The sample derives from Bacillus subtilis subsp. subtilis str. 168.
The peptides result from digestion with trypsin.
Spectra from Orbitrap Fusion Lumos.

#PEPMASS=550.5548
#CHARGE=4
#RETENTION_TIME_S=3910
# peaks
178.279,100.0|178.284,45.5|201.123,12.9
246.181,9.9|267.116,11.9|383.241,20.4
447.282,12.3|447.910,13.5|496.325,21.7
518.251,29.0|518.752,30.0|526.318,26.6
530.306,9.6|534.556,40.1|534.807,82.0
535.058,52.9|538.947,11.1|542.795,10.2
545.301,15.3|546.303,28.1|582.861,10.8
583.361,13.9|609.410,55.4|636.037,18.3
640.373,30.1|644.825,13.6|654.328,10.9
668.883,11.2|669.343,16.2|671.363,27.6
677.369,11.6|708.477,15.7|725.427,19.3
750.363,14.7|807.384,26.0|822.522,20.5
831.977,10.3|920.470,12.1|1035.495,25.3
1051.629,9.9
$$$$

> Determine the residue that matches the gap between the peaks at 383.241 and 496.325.
The two peaks differ by 113.084; this matches leucine or isoleucine (L/I), residue mass 113.084.

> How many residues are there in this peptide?
20 residues long.

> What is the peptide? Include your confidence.
M[+15.9949]FARDIGIDLGTANVLIHVK (prob. 0.99)

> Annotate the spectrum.
m/z 246.181: y2
m/z 267.116: a2
m/z 383.241: y3
m/z 447.282: y8 2+
m/z 496.325: y4
m/z 518.251: b9 2+
m/z 518.752: b9 2+ 13C
m/z 526.318: y10 2+
m/z 534.556: prec-CH4SO 4+
m/z 534.807: prec-CH4SO 4+ 13C
m/z 535.058: prec-CH4SO 4+ 13C2
m/z 546.303: prec-NH3 4+
m/z 582.861: y11 2+
m/z 583.361: y11 2+ 13C
m/z 609.410: y5
m/z 640.373: y12 2+
m/z 644.825: b12-H2O 2+
m/z 708.477: y6
m/z 725.427: y14 2+
m/z 750.363: b6
m/z 807.384: b7
m/z 822.522: y7
m/z 920.470: b8
m/z 1035.495: b9
m/z 1051.629: y10

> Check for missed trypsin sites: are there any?
1 missed: after R4.

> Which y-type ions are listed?
y2, y3, y4, y5, y6, y7, y8, y10, y11, y12 and y14.